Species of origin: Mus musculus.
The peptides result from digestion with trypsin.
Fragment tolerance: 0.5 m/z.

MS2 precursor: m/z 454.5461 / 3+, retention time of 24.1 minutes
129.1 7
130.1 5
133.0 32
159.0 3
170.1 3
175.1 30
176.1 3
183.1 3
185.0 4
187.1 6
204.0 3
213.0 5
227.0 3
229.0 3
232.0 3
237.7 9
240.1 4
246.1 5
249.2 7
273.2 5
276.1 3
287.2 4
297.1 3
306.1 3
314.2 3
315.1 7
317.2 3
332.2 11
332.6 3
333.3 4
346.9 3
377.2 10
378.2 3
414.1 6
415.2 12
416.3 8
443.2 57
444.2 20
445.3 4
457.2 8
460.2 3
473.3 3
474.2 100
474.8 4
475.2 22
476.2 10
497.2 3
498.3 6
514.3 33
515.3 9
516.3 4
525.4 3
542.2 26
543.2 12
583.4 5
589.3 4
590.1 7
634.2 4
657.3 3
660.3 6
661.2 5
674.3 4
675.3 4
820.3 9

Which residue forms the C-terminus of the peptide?
R, arginine.

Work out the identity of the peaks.
175.1 (y1 +R), 377.2 (y3 +SD), 474.2 (y4 +P), 237.7 (y4 2+), 589.3 (y5 +D), 660.3 (y6 +A), 820.3 (y7 +C(+57.02)), 460.2 (y8 2+ +V), 315.1 (b3 +RGT), 443.2 (b4 +Q), 542.2 (b5 +V), 457.2 (y4-NH3), 297.1 (b3-H2O), 129.1 (a1), 287.2 (a3), 415.2 (a4), 514.3 (a5), 378.2 (y3 isotope), 444.2 (b4 isotope), 543.2 (b5 isotope)

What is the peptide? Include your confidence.
RGTQVC(+57.02)ADPSDR
Confidence in the match: very strong, 99%

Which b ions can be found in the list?
b3, b4 and b5.

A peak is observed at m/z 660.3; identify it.
The peak at m/z 660.3 is y6: the last 6 residues (ADPSDR), charge 1+.